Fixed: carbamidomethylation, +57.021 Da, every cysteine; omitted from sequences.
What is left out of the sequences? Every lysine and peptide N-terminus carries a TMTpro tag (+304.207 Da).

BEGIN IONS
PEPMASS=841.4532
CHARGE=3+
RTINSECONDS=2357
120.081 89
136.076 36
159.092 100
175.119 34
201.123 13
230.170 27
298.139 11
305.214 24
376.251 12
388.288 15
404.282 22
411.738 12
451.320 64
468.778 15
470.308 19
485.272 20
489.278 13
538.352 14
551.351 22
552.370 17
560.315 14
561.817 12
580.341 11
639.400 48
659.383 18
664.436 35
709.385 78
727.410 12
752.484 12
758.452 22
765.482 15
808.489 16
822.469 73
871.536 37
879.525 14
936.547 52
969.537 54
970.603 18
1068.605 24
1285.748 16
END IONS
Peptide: AAFDIFVLGAEDGCISTK
Probability: 99%
PTMs: only the fixed ones
Chemical formula: C101[13C]14H182N22[15N]4O34S
Calculated monoisotopic mass: 2521.3384 Da
Precursor mass error: -0.2 ppm
Cleavages seen: 10 of 17
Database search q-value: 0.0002
Protein: Troponin C, slow skeletal and cardiac muscles (Tnnc1, P19123)
Position in protein: 22-39
Residues the ladder does not order: A2-D4, L8-D12, G13-C14
Fragment annotation: [(120.08, "imm F"), (709.39, "b4"), (822.47, "b5"), (451.32, "y1"), (969.54, "b6"), (639.40, "y3"), (305.21, "whole tag"), (1068.61, "b7"), (485.27, "y6^2+"), (552.37, "y2"), (201.12, "internal-IS"), (376.25, "b1"), (752.48, "y4")]

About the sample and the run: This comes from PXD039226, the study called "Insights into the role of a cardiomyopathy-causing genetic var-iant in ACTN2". The specimen is from Mus musculus. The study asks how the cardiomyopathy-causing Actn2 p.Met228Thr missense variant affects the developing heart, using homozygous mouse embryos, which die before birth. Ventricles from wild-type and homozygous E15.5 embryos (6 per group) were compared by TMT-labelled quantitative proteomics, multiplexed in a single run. The sample: strain: C57BL/6J; material: embryonic heart ventricle; time: embryonic day 15.5; multiplexed genotypes: wild type and homozygous Actn2 p.Met228Thr (6 each). Proteins were digested with trypsin. The spectra were recorded on Q Exactive HF.